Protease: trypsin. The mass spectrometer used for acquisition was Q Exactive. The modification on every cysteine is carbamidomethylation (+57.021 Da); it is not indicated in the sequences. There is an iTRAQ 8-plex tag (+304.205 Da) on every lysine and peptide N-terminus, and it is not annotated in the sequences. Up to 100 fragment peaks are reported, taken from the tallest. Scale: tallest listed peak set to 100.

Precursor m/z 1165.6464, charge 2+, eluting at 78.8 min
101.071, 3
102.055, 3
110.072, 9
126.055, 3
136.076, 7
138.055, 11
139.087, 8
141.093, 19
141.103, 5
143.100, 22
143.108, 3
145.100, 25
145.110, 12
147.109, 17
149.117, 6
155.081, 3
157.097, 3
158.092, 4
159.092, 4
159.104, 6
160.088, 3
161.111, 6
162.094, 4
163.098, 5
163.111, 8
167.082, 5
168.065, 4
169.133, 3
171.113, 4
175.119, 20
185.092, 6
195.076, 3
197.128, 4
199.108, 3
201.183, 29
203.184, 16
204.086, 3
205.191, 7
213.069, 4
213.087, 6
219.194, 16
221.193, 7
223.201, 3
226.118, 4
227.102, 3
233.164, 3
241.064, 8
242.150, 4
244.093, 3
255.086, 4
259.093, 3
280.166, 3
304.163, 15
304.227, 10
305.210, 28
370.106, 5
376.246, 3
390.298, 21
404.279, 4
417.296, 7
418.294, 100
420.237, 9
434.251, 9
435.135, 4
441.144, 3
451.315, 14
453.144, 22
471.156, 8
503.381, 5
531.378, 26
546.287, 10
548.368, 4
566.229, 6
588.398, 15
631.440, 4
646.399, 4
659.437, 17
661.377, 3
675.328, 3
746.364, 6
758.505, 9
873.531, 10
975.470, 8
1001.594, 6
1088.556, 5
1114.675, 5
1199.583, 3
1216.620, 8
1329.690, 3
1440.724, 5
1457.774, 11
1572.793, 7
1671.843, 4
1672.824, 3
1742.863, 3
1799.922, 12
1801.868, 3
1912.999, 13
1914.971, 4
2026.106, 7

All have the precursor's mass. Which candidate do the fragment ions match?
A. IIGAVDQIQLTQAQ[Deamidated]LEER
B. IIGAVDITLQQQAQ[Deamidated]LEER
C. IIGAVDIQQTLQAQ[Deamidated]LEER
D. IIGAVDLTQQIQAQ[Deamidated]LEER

It's A: IIGAVDQIQLTQAQ[Deamidated]LEER.

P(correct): 0.99
Assigned peaks: 175.12: y1 +R | 304.16: y2 +E | 546.29: y4 +LE | 675.33: y5 +Q[Deamidated] | 746.36: y6 +A | 975.47: y8 +TQ | 1088.56: y9 +L | 1216.62: y10 +Q | 1329.69: y11 +I | 1457.77: y12 +Q | 1572.79: y13 +D | 1671.84: y14 +V | 1742.86: y15 +A | 1799.92: y16 +G | 1913.00: y17 +I | 418.29: b1 +I | 531.38: b2 +I | 588.40: b3 +G | 659.44: b4 +A | 758.51: b5 +V | 873.53: b6 +D | 1001.59: b7 +Q | 1114.68: b8 +I | 158.09: y1-NH3 | 1199.58: y10-NH3 | 1440.72: y12-NH3 | 390.30: a1 | 503.38: a2 | 631.44: a4 | 171.11: IG internal | 242.15: QI internal | 244.09: DQ internal | 259.09: EE internal | 101.07: immonium Q | 102.06: immonium E | 305.21: cleaved tag